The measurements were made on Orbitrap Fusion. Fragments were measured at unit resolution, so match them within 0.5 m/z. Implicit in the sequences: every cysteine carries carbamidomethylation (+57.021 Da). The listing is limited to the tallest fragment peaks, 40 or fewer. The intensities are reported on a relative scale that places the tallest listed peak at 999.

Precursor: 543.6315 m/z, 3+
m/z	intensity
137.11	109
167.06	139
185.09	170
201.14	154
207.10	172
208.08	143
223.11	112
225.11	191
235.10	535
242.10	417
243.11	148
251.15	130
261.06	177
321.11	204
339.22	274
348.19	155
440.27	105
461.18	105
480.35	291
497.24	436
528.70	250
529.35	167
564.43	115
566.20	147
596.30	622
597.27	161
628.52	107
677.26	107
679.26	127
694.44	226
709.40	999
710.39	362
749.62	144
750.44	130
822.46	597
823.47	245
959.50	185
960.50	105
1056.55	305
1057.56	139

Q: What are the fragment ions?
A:
- 167.06: y1-H2O
- 185.09: y1
- 225.11: b2-NH3 or y2-NH3
- 242.10: y2 or b2
- 321.11: y3-H2O
- 339.22: y3
- 440.27: y4
- 461.18: b8++
- 480.35: y9++
- 497.24: y5
- 528.70: y10++
- 564.43: y11++
- 596.30: y6
- 597.27: y6 isotope
- 694.44: y13++ or b13++
- 709.40: y7
- 710.39: y7 isotope
- 822.46: y8
- 823.47: y8 isotope
- 959.50: y9
- 960.50: y9 isotope
- 1056.55: y10
- 1057.56: y10 isotope

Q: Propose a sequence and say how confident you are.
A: {"LQMEAPHIIVGTPGR(+10)": "99%"}